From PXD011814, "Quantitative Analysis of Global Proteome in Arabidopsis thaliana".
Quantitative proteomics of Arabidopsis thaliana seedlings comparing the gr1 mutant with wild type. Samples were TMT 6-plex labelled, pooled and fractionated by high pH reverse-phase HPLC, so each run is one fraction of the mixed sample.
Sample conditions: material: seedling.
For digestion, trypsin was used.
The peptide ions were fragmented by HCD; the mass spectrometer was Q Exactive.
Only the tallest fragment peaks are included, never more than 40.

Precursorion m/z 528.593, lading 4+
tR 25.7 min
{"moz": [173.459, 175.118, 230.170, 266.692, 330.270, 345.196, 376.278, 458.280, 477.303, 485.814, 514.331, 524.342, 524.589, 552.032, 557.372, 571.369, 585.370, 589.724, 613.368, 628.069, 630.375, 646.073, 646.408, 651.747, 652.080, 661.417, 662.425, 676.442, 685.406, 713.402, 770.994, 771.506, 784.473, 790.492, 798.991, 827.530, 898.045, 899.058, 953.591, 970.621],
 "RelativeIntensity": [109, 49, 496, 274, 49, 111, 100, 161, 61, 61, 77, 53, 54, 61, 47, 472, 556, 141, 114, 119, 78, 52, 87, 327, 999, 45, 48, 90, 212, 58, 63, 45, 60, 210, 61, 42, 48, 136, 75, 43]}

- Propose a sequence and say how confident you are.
  - [TMT6plex]-DIINVK[TMT6plex]PLIDRK[TMT6plex]: 0.99

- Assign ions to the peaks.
  230.170  intact tag
571.369  b3
266.692  y2++
685.406  b4
790.492  b10++
458.280  b2
589.724  y11+++
345.196  b1
376.278  y1
676.442  b8++
630.375  y3-NH3
514.331  y9+++
953.591  y6-NH3
770.994  y9++
552.032  y10+++
485.814  y6++
477.303  y6-NH3++
784.473  b5
524.589  precursor-NH3++++ iso1
524.342  precursor-NH3++++
970.621  y6
827.530  y10++

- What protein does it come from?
  Oxygen-evolving enhancer protein 3-1, chloroplastic (PSBQ1, Q9XFT3), residues 133 to 144; number of other genes with the same peptide: 3.